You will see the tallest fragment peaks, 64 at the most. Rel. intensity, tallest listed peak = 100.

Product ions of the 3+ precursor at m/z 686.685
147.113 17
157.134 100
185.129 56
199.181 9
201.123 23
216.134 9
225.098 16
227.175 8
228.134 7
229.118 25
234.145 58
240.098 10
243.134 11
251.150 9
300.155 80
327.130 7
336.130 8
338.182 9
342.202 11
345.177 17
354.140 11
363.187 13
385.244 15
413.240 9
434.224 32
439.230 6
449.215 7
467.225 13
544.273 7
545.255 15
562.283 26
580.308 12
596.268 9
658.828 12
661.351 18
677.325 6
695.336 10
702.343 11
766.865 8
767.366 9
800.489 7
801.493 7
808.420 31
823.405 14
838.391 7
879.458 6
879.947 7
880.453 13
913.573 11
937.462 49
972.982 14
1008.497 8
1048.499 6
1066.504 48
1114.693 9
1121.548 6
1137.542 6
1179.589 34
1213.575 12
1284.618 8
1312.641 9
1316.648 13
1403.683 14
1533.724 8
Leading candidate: LADLLESHLEEFVQAESK
Confidence: 99%
Other contenders: n/a
Share of listed intensity explained: 85%
Bonds covered: 17 of 17
Source protein: 2-aminomuconic semialdehyde dehydrogenase (aldh8a1, A0A8C4E694)
Residues: 75-92
Organism: Dicentrarchus labrax
Observed mass: 2057.033 Da
Peak identities: [(147.113, "y1"), (234.145, "y2"), (363.187, "y3"), (434.224, "y4"), (562.283, "y5"), (661.351, "y6"), (808.420, "y7"), (937.462, "y8"), (1066.504, "y9"), (1179.589, "y10"), (1316.648, "y11"), (658.828, "y11^2"), (1403.683, "y12"), (702.343, "y12^2"), (766.865, "y13^2"), (823.405, "y14^2"), (879.947, "y15^2"), (972.982, "y17^2"), (185.129, "b2"), (300.155, "b3"), (413.240, "b4"), (879.458, "b8"), (216.134, "y2-18"), (345.177, "y3-18"), (544.273, "y5-18"), (545.255, "y5-17"), (1048.499, "y9-18"), (157.134, "a2"), (385.244, "a4"), (199.181, "internal LL-28"), (201.123, "internal DL-28"), (225.098, "internal SH"), (227.175, "internal LL"), (228.134, "internal VQ"), (229.118, "internal DL"), (243.134, "internal LE"), (251.150, "internal HL"), (336.130, "internal ESH-18"), (338.182, "internal SHL"), (342.202, "internal DLL"), (354.140, "internal ESH"), (467.225, "internal LESH"), (767.366, "y13^2 13C"), (880.453, "y15^2 13C")]

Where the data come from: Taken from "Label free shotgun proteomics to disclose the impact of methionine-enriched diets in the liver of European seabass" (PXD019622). The biological source of the sample is Dicentrarchus labrax. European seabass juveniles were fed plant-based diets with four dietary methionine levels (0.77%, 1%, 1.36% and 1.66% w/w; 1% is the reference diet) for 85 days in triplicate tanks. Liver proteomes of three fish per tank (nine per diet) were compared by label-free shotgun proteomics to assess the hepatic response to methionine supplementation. The sample: material: liver; time: 85 days of feeding. Protein cleavage by trypsin. Source instrument: Q Exactive.